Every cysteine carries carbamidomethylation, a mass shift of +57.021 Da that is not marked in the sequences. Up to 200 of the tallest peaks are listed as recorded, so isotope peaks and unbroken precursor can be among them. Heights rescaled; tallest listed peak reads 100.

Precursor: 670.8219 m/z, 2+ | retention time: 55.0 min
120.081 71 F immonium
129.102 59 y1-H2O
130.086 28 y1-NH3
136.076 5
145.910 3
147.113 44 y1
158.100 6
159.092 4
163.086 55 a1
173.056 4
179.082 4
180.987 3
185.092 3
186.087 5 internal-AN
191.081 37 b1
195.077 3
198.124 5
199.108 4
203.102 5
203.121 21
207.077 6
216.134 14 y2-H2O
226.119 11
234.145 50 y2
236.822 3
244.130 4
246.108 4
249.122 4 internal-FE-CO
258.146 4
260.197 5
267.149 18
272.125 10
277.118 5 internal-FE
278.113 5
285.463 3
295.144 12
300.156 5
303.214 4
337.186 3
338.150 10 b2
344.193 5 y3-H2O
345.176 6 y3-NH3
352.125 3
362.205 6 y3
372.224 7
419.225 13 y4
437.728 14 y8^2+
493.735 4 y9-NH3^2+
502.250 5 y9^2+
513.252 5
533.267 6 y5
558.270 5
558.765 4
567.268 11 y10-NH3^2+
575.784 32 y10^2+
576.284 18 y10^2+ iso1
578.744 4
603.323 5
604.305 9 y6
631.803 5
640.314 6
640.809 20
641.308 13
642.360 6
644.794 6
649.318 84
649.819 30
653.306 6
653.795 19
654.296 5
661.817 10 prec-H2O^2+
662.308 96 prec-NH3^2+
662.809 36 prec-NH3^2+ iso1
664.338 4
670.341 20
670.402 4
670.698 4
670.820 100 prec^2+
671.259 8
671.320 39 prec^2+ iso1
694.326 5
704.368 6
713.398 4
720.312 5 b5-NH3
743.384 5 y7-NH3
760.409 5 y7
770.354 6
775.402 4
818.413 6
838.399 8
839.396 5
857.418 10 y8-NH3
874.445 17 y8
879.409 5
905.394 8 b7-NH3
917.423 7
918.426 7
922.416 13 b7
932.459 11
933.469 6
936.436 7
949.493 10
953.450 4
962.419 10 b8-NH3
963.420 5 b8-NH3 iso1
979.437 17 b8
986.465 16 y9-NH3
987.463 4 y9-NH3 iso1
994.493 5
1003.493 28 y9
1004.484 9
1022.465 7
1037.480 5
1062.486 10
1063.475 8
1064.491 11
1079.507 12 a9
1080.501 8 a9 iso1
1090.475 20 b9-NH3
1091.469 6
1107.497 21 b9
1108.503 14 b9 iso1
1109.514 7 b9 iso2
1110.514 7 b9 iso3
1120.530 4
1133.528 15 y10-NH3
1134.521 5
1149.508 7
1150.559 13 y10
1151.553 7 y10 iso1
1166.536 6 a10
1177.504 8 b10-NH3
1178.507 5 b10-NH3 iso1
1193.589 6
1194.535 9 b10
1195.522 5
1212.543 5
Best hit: (carb)-FFENRANGQSK
Estimated probability: 90%
Modifications: carbamylation on the N-terminus | Monoisotopic mass: 1339.6269 Da | Protein's organism: Trichoplusia ni | Neutral mass: 1339.629 Da | Residues whose order the peaks leave open: none

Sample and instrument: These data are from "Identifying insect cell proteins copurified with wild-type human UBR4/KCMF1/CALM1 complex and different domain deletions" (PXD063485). The sample under study is from Trichoplusia ni. Experimental condition: strain: High Five cells; material: purified recombinant human UBR4/KCMF1/CALM1 complex with copurified insect proteins; extract: HisTrap affinity and size-exclusion purification. Proteins were subjected to digestion with trypsin. These are HCD spectra acquired on Orbitrap Exploris 480.